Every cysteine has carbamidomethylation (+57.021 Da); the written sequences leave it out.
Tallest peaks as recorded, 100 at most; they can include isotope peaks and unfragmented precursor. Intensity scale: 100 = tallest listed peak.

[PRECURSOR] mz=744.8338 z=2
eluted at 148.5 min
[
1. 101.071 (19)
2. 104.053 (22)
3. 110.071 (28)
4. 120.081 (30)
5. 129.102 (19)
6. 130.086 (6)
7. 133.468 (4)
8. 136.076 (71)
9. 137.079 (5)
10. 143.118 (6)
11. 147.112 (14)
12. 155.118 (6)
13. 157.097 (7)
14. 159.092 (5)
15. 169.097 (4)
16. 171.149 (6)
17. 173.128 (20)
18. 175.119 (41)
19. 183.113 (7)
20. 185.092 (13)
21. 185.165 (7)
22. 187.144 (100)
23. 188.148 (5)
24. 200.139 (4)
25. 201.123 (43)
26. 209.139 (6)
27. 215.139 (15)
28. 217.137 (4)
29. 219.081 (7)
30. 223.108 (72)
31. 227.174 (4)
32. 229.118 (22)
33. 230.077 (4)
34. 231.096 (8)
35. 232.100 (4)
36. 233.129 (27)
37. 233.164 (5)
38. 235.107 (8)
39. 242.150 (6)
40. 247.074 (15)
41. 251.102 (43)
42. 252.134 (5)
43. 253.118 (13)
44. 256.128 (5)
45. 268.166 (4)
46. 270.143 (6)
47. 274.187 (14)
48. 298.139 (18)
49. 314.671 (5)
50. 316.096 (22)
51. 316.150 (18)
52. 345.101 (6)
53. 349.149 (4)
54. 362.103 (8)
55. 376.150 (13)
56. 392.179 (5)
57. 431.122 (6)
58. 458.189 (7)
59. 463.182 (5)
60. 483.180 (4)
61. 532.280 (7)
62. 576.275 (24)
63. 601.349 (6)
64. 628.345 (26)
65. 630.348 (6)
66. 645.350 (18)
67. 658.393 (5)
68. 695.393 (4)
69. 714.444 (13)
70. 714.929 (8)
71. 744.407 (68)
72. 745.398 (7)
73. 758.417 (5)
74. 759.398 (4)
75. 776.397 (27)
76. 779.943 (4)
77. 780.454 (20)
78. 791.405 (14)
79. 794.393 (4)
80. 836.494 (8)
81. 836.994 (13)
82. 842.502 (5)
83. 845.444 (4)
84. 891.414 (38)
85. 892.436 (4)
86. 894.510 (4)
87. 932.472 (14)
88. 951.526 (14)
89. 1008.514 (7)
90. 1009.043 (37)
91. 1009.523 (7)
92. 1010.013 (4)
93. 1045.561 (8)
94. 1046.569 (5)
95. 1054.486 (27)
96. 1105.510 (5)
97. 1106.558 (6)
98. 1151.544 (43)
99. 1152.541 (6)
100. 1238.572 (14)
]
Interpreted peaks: 175.12 is y1 +R, 532.28 is y4 +ES[+27.9949]I, 645.35 is y5 +L, 776.40 is y6 +M, 891.41 is y7 +D, 1054.49 is y8 +Y, 1151.54 is y9 +P, 576.28 is y9^2, 1238.57 is y10 +S, 251.10 is b2 +SY, 223.11 is a2, 376.15 is PYD internal, 463.18 is SPYD internal, 104.05 is imm. M, 136.08 is imm. Y, 137.08 is imm. Y isotope, 1152.54 is y9 isotope
Sequences that fit:
* SYSPYDMLES[+27.9949]IR (confidence 85%)
* anything else (confidence 15%)
Modified residues: formylation on S10
Elemental formula: C65H97N15O23S
Theoretical neutral mass: 1487.6602 Da
Mass error: -4.8 ppm
Backbone bonds with an ion: 8 of 11
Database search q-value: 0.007
Measured neutral mass: 1487.653 Da
Stretches of unproven order: S1-Y2, E9-I11

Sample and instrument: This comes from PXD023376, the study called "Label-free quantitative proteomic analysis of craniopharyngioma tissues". Source organism: Homo sapiens. Label-free proteomic comparison of the two craniopharyngioma subtypes, adamantinomatous (ACP) and papillary (PCP), using frozen tumor tissue. Six ACP and six PCP tumors were each analysed by single-run LC-MS/MS to find subtype-associated protein changes. Recorded for this sample: material: tumor tissue; clinical group: adamantinomatous craniopharyngioma. Proteolytic enzyme: trypsin. These are HCD spectra acquired on Q Exactive Plus.